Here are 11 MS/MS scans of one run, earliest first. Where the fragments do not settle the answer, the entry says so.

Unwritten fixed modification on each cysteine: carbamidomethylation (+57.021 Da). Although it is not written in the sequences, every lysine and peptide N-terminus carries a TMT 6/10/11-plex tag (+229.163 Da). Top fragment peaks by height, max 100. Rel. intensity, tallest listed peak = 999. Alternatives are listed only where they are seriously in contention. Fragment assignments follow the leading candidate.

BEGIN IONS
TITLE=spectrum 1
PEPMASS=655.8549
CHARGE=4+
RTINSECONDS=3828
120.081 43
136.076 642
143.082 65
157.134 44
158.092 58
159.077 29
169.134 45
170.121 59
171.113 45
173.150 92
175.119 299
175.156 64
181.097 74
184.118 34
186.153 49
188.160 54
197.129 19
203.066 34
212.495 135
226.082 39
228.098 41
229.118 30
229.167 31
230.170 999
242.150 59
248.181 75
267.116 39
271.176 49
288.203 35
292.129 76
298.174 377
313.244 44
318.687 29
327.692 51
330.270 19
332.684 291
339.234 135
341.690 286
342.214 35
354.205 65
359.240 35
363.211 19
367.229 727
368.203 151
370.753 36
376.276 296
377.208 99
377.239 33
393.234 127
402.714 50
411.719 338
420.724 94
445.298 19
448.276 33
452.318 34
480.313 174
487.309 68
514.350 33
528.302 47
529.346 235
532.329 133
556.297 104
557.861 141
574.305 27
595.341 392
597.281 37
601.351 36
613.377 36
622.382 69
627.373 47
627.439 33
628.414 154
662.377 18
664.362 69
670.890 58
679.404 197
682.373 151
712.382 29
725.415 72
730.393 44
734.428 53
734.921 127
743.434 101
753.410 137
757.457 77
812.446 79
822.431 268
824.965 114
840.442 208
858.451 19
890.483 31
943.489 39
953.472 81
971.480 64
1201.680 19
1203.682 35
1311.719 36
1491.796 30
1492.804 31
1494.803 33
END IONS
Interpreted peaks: 175.119 y1; 288.203 y2; 359.240 y3; 529.346 y5; 628.414 y6; 757.457 y7; 557.861 y8²⁺; 622.382 y9²⁺; 679.404 y10²⁺; 743.434 y11²⁺; 824.965 y12²⁺; 890.483 y13²⁺; 367.229 b1; 184.118 b1²⁺; 480.313 b2; 595.341 b3; 298.174 b3²⁺; 682.373 b4; 341.690 b4²⁺; 753.410 b5; 377.208 b5²⁺; 840.442 b6; 420.724 b6²⁺; 971.480 b7; 158.092 y1-NH3; 271.176 y2-NH3; 342.214 y3-NH3; 613.377 y9-H2O²⁺; 670.890 y10-NH3²⁺; 734.428 y11-H2O²⁺; 734.921 y11-NH3²⁺; 664.362 b4-H2O; 332.684 b4-H2O²⁺; 368.203 b5-H2O²⁺; 822.431 b6-H2O; 411.719 b6-H2O²⁺; 953.472 b7-H2O; 339.234 a1; 452.318 a2; 725.415 a5; 812.446 a6; 943.489 a7; 159.077 int. SA; 171.113 int. GL; 203.066 int. DS; 229.118 int. ID; 242.150 int. GLA; 292.129 int. YQ; 487.309 int. EK; 601.351 int. NEK; 730.393 int. NEKE; 136.076 imm. Y; 230.170 intact tag
Rank 1: HIDSASMYQNEKEVGLAIR at M+1, 0.99
From protein: Estradiol 17 beta-dehydrogenase 5 (Akr1c6, P70694) | Observed mass: 2619.390 Da (M+1 peak)

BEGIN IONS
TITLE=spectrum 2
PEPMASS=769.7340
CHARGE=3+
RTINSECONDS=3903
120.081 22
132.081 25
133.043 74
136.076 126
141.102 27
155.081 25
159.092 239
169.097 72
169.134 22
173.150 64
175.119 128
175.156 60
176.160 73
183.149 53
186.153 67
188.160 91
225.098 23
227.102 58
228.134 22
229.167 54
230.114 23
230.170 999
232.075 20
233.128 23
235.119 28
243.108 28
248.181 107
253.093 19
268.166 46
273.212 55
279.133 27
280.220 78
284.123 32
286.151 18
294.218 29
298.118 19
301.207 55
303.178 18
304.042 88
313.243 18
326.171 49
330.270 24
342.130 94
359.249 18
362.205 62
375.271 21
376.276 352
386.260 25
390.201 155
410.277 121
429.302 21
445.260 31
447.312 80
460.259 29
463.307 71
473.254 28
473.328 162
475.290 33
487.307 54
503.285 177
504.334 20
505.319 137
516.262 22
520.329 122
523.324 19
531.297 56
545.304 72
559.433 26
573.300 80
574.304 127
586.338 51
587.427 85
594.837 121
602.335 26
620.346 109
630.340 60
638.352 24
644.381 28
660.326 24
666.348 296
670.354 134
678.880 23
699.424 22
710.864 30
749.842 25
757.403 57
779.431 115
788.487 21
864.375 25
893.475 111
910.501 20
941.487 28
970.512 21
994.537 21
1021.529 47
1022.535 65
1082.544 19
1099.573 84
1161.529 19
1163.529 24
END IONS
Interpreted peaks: 376.276 y1; 505.319 y2; 620.346 y3; 757.403 y4; 970.512 y6; 390.201 b1; 503.285 b2; 666.348 b3; 779.431 b4; 893.475 b5; 1021.529 b6; 359.249 y1-NH3; 487.307 y2-H2O; 602.335 y3-H2O; 362.205 a1; 475.290 a2; 638.352 a3; 133.043 imm. C(cam); 136.076 imm. Y; 159.092 imm. W; 230.170 intact tag; 1022.535 b6 iso1
Rank 1: CIYINQWQVNHDEK at M+2, 0.98
From protein: Cytochrome P450 1A2 (Cyp1a2, P00186) | Observed mass: 2306.180 Da (M+2 peak)

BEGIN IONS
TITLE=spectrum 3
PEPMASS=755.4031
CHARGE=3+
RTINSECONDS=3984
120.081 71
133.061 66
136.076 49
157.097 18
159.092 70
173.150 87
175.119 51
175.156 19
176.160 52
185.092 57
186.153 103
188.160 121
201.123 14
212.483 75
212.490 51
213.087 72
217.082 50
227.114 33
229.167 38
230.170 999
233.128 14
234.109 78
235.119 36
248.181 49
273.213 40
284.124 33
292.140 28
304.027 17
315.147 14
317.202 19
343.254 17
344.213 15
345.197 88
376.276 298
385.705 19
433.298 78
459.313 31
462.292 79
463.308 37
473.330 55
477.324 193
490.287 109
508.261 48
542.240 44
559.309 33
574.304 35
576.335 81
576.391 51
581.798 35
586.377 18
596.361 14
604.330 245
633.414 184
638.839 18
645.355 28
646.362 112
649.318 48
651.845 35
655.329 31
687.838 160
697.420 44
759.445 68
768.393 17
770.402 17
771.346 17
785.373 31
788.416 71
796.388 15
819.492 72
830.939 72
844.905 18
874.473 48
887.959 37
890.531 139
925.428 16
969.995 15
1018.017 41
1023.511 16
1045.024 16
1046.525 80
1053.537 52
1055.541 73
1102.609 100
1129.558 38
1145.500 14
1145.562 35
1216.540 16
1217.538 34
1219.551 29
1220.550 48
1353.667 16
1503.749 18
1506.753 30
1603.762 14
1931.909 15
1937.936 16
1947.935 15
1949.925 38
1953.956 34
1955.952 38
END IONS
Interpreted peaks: 376.276 y1; 477.324 y2; 576.391 y3; 633.414 y4; 819.492 y5; 890.531 y6; 1102.609 y8; 830.939 y13²⁺; 887.959 y14²⁺; 490.287 b2; 604.330 b3; 788.416 b5; 581.798 b8²⁺; 687.838 b10²⁺; 844.905 b13²⁺; 459.313 y2-H2O; 770.402 b5-H2O; 1145.562 b8-NH3; 462.292 a2; 576.335 a3; 284.124 int. PDA; 315.147 int. AWG; 136.076 imm. Y; 159.092 imm. W; 230.170 intact tag
Rank 1: PYNPSMSRPDAWGVTK, 0.99
From protein: Betaine--homocysteine S-methyltransferase 1 (Bhmt, O35490) | Observed mass: 2263.187 Da

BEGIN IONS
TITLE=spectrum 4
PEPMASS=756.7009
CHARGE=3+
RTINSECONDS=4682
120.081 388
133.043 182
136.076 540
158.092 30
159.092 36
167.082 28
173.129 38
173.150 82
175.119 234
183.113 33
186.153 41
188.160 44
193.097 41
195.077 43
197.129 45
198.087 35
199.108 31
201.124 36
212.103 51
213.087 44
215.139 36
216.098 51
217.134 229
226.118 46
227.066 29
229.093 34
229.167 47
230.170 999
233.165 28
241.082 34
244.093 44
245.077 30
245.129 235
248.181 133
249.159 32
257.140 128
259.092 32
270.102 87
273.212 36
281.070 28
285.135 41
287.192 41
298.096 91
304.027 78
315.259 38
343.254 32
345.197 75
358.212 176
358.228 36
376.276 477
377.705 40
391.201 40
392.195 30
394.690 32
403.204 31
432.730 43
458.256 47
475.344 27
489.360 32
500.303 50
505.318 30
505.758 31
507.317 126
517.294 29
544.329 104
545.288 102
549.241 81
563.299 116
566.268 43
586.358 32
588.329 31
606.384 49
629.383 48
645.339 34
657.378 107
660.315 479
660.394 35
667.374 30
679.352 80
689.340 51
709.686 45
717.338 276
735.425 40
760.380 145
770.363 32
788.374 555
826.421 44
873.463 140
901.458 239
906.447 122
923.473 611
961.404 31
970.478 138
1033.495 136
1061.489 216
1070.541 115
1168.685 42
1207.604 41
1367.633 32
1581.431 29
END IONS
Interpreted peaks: 175.119 y1; 403.204 y3; 566.268 y4; 679.352 y5; 826.421 y6; 923.473 y7; 1070.541 y8; 1207.604 y9; 1367.633 y10; 287.192 b1; 458.256 b3; 545.288 b4; 660.315 b5; 717.338 b6; 788.374 b7; 901.458 b8; 1061.489 b9; 158.092 y1-NH3; 549.241 y4-NH3; 906.447 y7-NH3; 770.363 b7-H2O; 517.294 a4; 689.340 a6; 760.380 a7; 873.463 a8; 1033.495 a9; 217.134 int. FP-CO; 229.093 int. NN; 244.093 int. N(+0.98)GA; 245.129 int. FP; 257.140 int. HF-CO; 270.102 int. CH-CO; 285.135 int. HF; 298.096 int. CH; 358.212 int. PFL; 391.201 int. LYN; 392.195 int. FPF; 120.081 imm. F; 133.043 imm. C(cam); 136.076 imm. Y; 230.170 intact tag
Rank 1: GGNSN(+0.98)GALCHFPFLYNNR, 0.99
From protein: Fibronectin (Fn1, P11276) | Observed mass: 2267.081 Da

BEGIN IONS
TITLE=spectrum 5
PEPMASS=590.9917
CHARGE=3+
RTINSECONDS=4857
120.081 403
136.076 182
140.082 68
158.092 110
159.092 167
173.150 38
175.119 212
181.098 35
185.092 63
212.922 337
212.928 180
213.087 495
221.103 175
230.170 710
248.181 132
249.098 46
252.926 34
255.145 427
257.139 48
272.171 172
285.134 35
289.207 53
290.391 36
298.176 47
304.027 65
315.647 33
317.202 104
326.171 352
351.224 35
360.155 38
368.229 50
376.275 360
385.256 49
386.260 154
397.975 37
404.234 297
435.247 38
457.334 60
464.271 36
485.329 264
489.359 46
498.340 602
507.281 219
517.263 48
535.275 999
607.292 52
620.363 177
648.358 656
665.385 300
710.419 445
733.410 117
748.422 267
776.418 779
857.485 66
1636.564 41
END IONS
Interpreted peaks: 175.119 y1; 272.171 y2; 385.256 y3; 498.340 y4; 710.419 y6; 857.485 y7; 317.202 b1; 404.234 b2; 535.275 b3; 648.358 b4; 776.418 b5; 158.092 y1-NH3; 255.145 y2-NH3; 368.229 y3-NH3; 517.263 b3-H2O; 289.207 a1; 507.281 a3; 620.363 a4; 748.422 a5; 185.092 int. PD-CO; 213.087 int. PD; 257.139 int. HF-CO; 285.134 int. HF; 326.171 int. PDI; 360.155 int. FPD; 120.081 imm. F; 230.170 intact tag
Rank 1: SSMLQHFPDILPR at M+1, 0.99
From protein: Alpha-tocopherol transfer protein (Ttpa, Q8BWP5) | Observed mass: 1769.953 Da (M+1 peak)

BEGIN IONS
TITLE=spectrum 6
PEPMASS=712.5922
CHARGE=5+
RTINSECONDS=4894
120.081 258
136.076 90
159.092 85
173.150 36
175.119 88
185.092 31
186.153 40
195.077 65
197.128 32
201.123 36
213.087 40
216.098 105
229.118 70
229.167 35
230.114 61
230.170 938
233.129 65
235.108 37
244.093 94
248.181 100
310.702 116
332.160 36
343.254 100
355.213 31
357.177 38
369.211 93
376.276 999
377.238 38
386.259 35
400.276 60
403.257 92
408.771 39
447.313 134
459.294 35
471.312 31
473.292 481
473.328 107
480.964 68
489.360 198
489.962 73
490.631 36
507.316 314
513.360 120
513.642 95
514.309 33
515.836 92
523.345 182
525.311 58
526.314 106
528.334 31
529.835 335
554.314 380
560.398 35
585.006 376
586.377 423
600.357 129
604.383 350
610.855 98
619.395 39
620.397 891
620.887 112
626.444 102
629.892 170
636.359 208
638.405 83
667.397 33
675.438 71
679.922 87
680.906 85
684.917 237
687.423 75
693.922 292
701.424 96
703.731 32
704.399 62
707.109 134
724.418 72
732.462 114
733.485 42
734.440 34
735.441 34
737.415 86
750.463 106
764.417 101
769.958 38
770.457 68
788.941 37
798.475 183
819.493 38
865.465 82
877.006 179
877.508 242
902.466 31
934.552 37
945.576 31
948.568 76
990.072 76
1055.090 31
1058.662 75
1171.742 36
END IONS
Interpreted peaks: 376.276 y1; 507.316 y2; 636.359 y3; 764.417 y4; 865.465 y5; 343.254 b1; 471.312 b2; 600.357 b3; 737.415 b4; 369.211 b4²⁺; 604.383 b6²⁺; 403.257 b6³⁺; 734.440 b8²⁺; 489.962 b8³⁺; 769.958 b9²⁺; 513.642 b9³⁺; 819.493 b10²⁺; 877.006 b11²⁺; 585.006 b11³⁺; 1055.090 b14²⁺; 703.731 b14³⁺; 332.160 int. PYA; 357.177 int. DLQ; 136.076 imm. Y; 230.170 intact tag; 770.457 b9²⁺ iso1; 877.508 b11²⁺ iso1
Rank 1: LQEHLKPYAVDLQDQINTQTQEMK at M+1, 0.95
From protein: Apolipoprotein A-IV (Apoa4, P06728) | Observed mass: 3557.925 Da (M+1 peak)

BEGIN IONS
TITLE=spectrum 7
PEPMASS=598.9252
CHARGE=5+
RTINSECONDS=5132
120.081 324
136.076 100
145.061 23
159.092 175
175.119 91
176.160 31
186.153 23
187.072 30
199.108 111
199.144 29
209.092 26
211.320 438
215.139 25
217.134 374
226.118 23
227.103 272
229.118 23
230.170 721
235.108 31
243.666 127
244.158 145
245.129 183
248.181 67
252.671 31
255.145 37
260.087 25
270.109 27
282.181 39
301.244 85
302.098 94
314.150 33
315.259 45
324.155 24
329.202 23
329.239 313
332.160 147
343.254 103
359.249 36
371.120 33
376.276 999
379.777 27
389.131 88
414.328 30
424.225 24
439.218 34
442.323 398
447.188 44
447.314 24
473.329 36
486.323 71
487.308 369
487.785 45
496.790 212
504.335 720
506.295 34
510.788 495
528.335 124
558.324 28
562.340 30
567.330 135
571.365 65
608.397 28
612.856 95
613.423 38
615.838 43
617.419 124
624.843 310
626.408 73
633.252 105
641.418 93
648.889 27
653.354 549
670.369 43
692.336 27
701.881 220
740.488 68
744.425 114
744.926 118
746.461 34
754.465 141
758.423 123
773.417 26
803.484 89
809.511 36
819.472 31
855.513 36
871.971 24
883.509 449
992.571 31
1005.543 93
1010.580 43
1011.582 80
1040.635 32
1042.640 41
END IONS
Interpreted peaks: 376.276 y1; 504.335 y2; 252.671 y2²⁺; 617.419 y3; 746.461 y4; 803.484 y5; 1005.543 y7; 329.239 b1; 442.323 b2; 626.408 b4; 754.465 b5; 883.509 b6; 510.788 b7²⁺; 567.330 b8²⁺; 624.843 b9²⁺; 653.354 b10²⁺; 701.881 b11²⁺; 758.423 b12²⁺; 359.249 y1-NH3; 486.323 y2-H2O; 487.308 y2-NH3; 244.158 y2-NH3²⁺; 608.397 b4-H2O; 558.324 b8-H2O²⁺; 615.838 b9-H2O²⁺; 301.244 a1; 414.328 a2; 855.513 a6; 187.072 int. GE; 199.108 int. PE-CO; 209.092 int. PE-H2O; 217.134 int. PF-CO; 227.103 int. PE; 229.118 int. LD; 235.108 int. FS; 245.129 int. PF; 260.087 int. SN(+0.98)G; 270.109 int. DGP; 302.098 int. N(+0.98)GE; 314.150 int. PFS-H2O; 324.155 int. PEP; 332.160 int. PFS; 389.131 int. SN(+0.98)GE; 447.188 int. PFSN(+0.98); 633.252 int. PFSN(+0.98)GE; 692.336 int. PSQEHL; 120.081 imm. F; 230.170 intact tag
Rank 1: VIPSQEHLDGPLPEPFSN(+0.98)GEIQK, 0.85
From protein: Na(+)/H(+) exchange regulatory cofactor NHE-RF1 (Nherf1, P70441) | Observed mass: 2989.590 Da

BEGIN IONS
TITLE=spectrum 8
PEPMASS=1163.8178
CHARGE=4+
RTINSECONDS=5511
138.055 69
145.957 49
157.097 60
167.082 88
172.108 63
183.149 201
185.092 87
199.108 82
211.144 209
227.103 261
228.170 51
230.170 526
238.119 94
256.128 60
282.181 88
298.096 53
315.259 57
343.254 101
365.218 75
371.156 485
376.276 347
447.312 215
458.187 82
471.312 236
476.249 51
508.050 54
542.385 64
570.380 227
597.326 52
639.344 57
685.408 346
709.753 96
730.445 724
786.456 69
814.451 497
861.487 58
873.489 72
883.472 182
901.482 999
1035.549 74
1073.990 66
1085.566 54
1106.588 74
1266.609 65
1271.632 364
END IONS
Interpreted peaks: 376.276 y1; 447.312 y2; 730.445 y4; 861.487 y5; 1035.549 y7; 1106.588 y8; 1266.609 y9; 343.254 b1; 471.312 b2; 570.380 b3; 685.408 b4; 814.451 b5; 901.482 b6; 1085.566 b8; 1271.632 b10; 883.472 b6-H2O; 315.259 a1; 542.385 a3; 786.456 a5; 873.489 a6; 157.097 int. SP-CO; 167.082 int. SP-H2O; 183.149 int. PL-CO; 185.092 int. SP; 199.108 int. PE-CO; 211.144 int. PL; 227.103 int. PE; 238.119 int. PSA-H2O; 256.128 int. PSA; 282.181 int. PLA; 298.096 int. HC; 371.156 int. PSAD; 597.326 int. PSADLL; 639.344 int. PLATQQ; 230.170 intact tag
Rank 1: IQVDESPSADLLGSPEPLATQQPQEEEEHCASSMPWAK at M+2, 0.85
From protein: Mitochondrial antiviral-signaling protein (Mavs, Q8VCF0) | Observed mass: 4651.242 Da (M+2 peak)

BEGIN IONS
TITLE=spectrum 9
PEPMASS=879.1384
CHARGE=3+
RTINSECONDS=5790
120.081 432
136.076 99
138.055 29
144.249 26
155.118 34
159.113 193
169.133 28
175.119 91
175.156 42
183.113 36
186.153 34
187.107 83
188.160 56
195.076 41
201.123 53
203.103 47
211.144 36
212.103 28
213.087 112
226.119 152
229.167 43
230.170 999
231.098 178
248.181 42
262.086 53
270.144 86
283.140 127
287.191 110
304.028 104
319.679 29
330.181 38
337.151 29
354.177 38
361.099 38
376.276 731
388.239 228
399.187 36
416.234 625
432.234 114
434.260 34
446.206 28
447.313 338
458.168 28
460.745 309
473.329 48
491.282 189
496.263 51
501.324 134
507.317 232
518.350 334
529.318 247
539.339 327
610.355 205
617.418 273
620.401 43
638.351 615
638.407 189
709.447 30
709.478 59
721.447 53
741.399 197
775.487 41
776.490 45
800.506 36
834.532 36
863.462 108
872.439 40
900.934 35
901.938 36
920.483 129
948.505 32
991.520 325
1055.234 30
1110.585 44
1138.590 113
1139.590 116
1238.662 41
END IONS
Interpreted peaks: 376.276 y1; 507.317 y2; 620.401 y3; 721.447 y4; 834.532 y5; 287.191 b1; 416.234 b2; 529.318 b3; 741.399 b5; 872.439 b6; 900.934 b14²⁺; 388.239 a2; 501.324 a3; 446.206 int. MNSI; 458.168 int. PDMN; 230.170 intact tag
Rank 1: GEIPDMNSILDRDDLTIMK at M+1, 0.99
From protein: Glycogen [starch] synthase, liver (Gys2, Q8VCB3) | Observed mass: 2634.393 Da (M+1 peak)

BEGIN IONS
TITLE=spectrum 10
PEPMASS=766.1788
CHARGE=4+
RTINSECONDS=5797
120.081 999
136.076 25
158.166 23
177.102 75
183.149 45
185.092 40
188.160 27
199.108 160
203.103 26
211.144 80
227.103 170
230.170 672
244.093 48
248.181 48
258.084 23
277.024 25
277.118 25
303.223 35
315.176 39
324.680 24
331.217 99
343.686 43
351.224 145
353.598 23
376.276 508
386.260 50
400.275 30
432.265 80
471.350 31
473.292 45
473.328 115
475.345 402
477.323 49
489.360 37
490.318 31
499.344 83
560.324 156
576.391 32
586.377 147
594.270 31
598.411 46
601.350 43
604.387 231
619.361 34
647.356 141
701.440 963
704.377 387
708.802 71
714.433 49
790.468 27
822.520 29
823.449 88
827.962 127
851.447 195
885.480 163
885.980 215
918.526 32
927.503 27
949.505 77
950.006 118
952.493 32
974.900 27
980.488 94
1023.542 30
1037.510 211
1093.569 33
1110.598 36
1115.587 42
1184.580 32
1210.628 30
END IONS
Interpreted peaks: 376.276 y1; 475.345 y2; 604.387 y3; 701.440 y4; 351.224 y4²⁺; 331.217 b1; 432.265 b2; 560.324 b3; 647.356 b4; 704.377 b5; 851.447 b6; 980.488 b7; 1037.510 b8; 1184.580 b9; 827.962 b11²⁺; 885.480 b12²⁺; 949.505 b13²⁺; 586.377 y3-H2O; 303.223 a1; 619.361 a4; 823.449 a6; 952.493 a7; 183.149 int. LP-CO; 185.092 int. TT-H2O; 199.108 int. PE-CO; 203.103 int. TT; 211.144 int. LP; 227.103 int. PE; 244.093 int. DQ; 277.118 int. FE; 471.350 int. LK; 473.292 int. KD; 601.350 int. KDQ; 714.433 int. LKDQ; 120.081 imm. F; 230.170 intact tag; 885.980 b12²⁺ iso1; 950.006 b13²⁺ iso1
Rank 1: TTQSGFEGFLKDQFTTLPEVK at M+1, 0.99
From protein: Uricase (Uox, P25688) | Observed mass: 3060.686 Da (M+1 peak)

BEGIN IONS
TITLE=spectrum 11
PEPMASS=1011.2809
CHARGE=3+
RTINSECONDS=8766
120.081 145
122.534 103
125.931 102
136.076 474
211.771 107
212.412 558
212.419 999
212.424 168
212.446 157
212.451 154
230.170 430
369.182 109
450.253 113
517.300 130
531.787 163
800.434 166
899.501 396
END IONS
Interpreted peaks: 517.300 b3; 800.434 b5; 899.501 b6; 120.081 imm. F; 136.076 imm. Y; 230.170 intact tag
Rank 1: MVGPWVYLVAAVLLIGLILFLTRSR at M+2, 0.60
Observed mass: 3030.821 Da (M+2 peak)

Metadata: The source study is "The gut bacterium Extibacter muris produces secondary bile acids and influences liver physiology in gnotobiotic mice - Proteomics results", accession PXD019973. Source organism: Mus musculus. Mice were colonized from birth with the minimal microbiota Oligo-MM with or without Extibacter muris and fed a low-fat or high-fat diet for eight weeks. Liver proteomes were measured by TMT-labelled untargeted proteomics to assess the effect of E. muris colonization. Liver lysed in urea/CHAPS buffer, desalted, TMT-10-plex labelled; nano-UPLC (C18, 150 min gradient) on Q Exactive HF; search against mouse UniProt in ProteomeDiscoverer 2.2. Sample details: material: liver. The proteins had been digested by trypsin. Acquisition instrument: Q Exactive HF.